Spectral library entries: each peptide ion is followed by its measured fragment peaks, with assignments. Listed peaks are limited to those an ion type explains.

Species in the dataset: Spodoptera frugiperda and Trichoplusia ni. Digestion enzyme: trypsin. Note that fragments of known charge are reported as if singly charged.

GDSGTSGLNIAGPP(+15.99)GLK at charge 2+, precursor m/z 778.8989
• 584.341 ... 1000 y6
• 527.319 ... 931 y5
• 655.378 ... 918 y7
• 882.504 ... 526 y9
• 1139.644 ... 443 y12
• 1052.612 ... 421 y11
• 768.462 ... 298 y8
• 430.266 ... 277 y4
• 995.592 ... 164 y10
• 147.113 ... 159 y1
• 228.098 ... 157 int. SGT-H2O
• 400.146 ... 148 b5-H2O
• 129.102 ... 138 y1-H2O
• 173.056 ... 125 b2
• 145.061 ... 124 a2
• 260.087 ... 110 b3
• 246.109 ... 106 int. SGT
• 171.077 ... 102 int. P(+15.99)G
• 130.087 ... 101 y1-NH3
• 242.077 ... 96 b3-H2O
• 487.178 ... 92 b6-H2O
• 299.099 ... 92 b4-H2O
• 228.134 ... 88 int. LN
• 317.218 ... 79 y3
• 381.214 ... 77 int. PP(+15.99)GL
• 1240.691 ... 69 y13
• 285.156 ... 65 int. GLN
• 159.077 ... 64 int. GT
• 155.082 ... 62 int. GP
• 242.150 ... 60 int. IAG
• 127.087 ... 56 int. GP-CO
• 418.157 ... 53 b5
• 260.197 ... 52 y2
• 317.110 ... 50 b4
• 226.118 ... 47 int. AGP
• 544.198 ... 46 b7-H2O
• 200.139 ... 46 int. LN-CO
• 325.151 ... 44 int. GPP(+15.99)G
• 372.189 ... 43 int. SGLN
• 865.477 ... 38 y9-NH3
• 203.067 ... 37 int. DS
• 189.087 ... 34 int. TS
• 143.118 ... 33 int. GL-CO
• 1297.716 ... 31 y14
• 171.113 ... 28 int. GL
• 141.066 ... 28 int. GT-H2O
Probability correct: 90%

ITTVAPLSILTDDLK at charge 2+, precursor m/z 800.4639
• 1114.634 ... 1000 y10
• 298.176 ... 741 b3-H2O
• 1185.671 ... 352 y11
• 704.381 ... 266 y6
• 904.497 ... 263 y8
• 197.128 ... 252 b2-H2O
• 284.161 ... 243 int. TTV-H2O
• 201.123 ... 235 int. TV
• 591.298 ... 226 y5
• 173.128 ... 220 int. TV-CO
• 373.208 ... 218 int. TTVA
• 215.139 ... 193 b2
• 187.144 ... 188 a2
• 183.149 ... 159 int. PL-CO
• 302.171 ... 153 int. TTV
• 397.245 ... 148 b4-H2O
• 260.197 ... 144 y2
• 211.144 ... 131 int. PL
• 185.092 ... 115 int. TT-H2O
• 369.211 ... 106 int. TVAP
• 272.160 ... 105 int. TVA
• 411.260 ... 105 int. PLSI
• 817.467 ... 101 y7
• 254.149 ... 97 int. TVA-H2O
• 129.102 ... 94 y1-H2O
• 147.113 ... 91 y1
• 490.250 ... 79 y4
• 1017.582 ... 76 y9
• 445.192 ... 75 int. LTDD
• 316.186 ... 74 b3
• 1284.737 ... 73 y12
• 1096.625 ... 73 y10-H2O
• 375.223 ... 71 y3
• 524.344 ... 67 int. PLSIL
• 203.102 ... 65 int. TT
• 387.261 ... 59 a4
• 183.113 ... 57 int. TV-H2O
• 468.283 ... 54 b5-H2O
• 130.086 ... 52 y1-NH3
• 169.097 ... 51 int. AP
• 415.255 ... 48 b4
• 332.108 ... 44 int. TDD
• 1386.780 ... 40 y13 isotope
• 171.113 ... 40 int. VA
• 141.102 ... 33 int. AP-CO
• 1385.789 ... 33 y13
• 227.175 ... 25 int. IL
• 199.180 ... 24 int. IL-CO
• 486.292 ... 23 b5
• 573.286 ... 20 y5-H2O
Probability correct: 99%

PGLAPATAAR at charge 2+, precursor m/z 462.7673
• 586.330 ... 1000 y6
• 155.082 ... 894 b2
• 268.165 ... 605 b3
• 175.119 ... 487 y1
• 827.473 ... 301 y9
• 657.368 ... 278 y7
• 311.208 ... 168 a4
• 339.202 ... 121 b4
• 127.087 ... 114 a2
• 770.453 ... 112 y8
• 158.092 ... 106 y1-NH3
• 240.171 ... 91 a3
• 569.304 ... 72 y6-NH3
• 489.279 ... 58 y5
• 412.219 ... 44 int. PATAA
• 341.181 ... 43 int. APAT
• 270.144 ... 43 int. PAT
• 112.087 ... 43 Imm-R-NH3
• 229.131 ... 25 y2-NH3
• 157.109 ... 25 y1-H2O
• 640.343 ... 23 y7-NH3
• 242.150 ... 21 int. GLA
• 568.318 ... 21 y6-H2O
Probability correct: 99%

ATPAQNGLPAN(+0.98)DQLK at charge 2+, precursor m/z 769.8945
• 786.399 ... 1000 y7
• 297.155 ... 359 int. PAQ
• 618.309 ... 296 y5
• 503.283 ... 224 y4
• 169.097 ... 176 int. PA
• 129.102 ... 152 y1-H2O
• 956.505 ... 144 y9
• 1070.547 ... 143 y10
• 147.113 ... 138 y1
• 141.102 ... 137 int. PA-CO
• 388.256 ... 89 y3
• 1181.579 ... 83 y11-NH3
• 640.295 ... 82 int. PAN(+0.98)DQL
• 411.198 ... 81 int. PAQN
• 130.086 ... 78 y1-NH3
• 1366.697 ... 76 y13
• 689.347 ... 75 y6
• 399.150 ... 70 int. PAN(+0.98)D
• 581.304 ... 68 int. PAQNGL
• 468.221 ... 68 int. PAQNG
• 173.092 ... 66 b2
• 260.197 ... 64 y2
• 145.097 ... 63 a2
• 527.208 ... 62 int. PAN(+0.98)DQ
• 252.134 ... 62 b3-H2O
• 371.228 ... 61 y3-NH3
• 155.081 ... 57 b2-H2O
• 899.486 ... 56 y8
• 359.119 ... 48 int. N(+0.98)DQ
• 1269.645 ... 46 y12
• 370.245 ... 46 y3-H2O
• 1349.675 ... 45 y13-NH3
• 1180.601 ... 42 y11-H2O
• 243.109 ... 41 int. QN
• 300.129 ... 39 int. QNG
• 244.092 ... 39 int. DQ
• 285.156 ... 35 int. NGL
• 623.277 ... 34 b7-NH3
• 1053.524 ... 34 y10-NH3
• 242.150 ... 30 a3
• 200.102 ... 28 int. AQ
• 211.144 ... 28 int. LP
• 341.181 ... 27 b4
• 199.108 ... 24 int. TP
• 472.201 ... 23 int. N(+0.98)DQL
• 181.097 ... 23 int. TP-H2O
• 601.287 ... 20 y5-NH3
Probability correct: 99%